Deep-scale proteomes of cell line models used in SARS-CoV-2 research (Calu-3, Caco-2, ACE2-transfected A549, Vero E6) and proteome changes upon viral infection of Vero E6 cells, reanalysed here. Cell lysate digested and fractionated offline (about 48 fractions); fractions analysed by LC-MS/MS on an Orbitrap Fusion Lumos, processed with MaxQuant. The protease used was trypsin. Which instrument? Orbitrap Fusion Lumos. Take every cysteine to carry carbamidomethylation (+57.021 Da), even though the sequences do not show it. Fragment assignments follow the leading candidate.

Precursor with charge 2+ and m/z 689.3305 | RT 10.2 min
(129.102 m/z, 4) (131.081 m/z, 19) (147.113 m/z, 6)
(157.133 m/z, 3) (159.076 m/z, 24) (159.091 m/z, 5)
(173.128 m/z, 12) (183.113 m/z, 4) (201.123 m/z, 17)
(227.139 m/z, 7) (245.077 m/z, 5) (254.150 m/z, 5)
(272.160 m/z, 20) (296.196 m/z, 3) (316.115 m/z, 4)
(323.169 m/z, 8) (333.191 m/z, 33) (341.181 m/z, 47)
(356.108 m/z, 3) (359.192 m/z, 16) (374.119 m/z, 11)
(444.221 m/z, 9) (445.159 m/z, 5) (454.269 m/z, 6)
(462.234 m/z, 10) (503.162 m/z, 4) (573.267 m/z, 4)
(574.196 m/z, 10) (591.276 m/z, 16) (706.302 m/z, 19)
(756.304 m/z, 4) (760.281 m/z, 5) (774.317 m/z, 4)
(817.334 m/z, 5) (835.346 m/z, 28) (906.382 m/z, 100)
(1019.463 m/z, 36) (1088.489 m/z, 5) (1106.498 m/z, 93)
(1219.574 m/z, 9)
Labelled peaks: 147.113 is y1 +K, 333.191 is y2 +W, 462.234 is y3 +E, 591.276 is y4 +E, 706.302 is y5 +D, 835.346 is y6 +E, 906.382 is y7 +A, 1019.463 is y8 +L, 1106.498 is y9 +S, 1219.574 is y10 +I, 159.076 is b2 +SA, 272.160 is b3 +I, 359.192 is b4 +S, 129.102 is y1-H2O, 444.221 is y3-H2O, 573.267 is y4-H2O, 817.334 is y6-H2O, 1088.489 is y9-H2O, 254.150 is b3-H2O, 341.181 is b4-H2O, 454.269 is b5-H2O, 131.081 is a2, 173.128 is internal-IS-CO, 183.113 is internal-IS-H2O, 201.123 is internal-IS, 245.077 is internal-ED, 316.115 is internal-AED, 356.108 is internal-EDE-H2O, 374.119 is internal-EDE, 445.159 is internal-AEDE, 503.162 is internal-EDEE, 159.091 is imm(W)
ID: SAISLAEDEEWK
Probability: 0.60
Close rivals: SAISIAEDEEWK [0.35]
Leucine and isoleucine cannot be told apart here.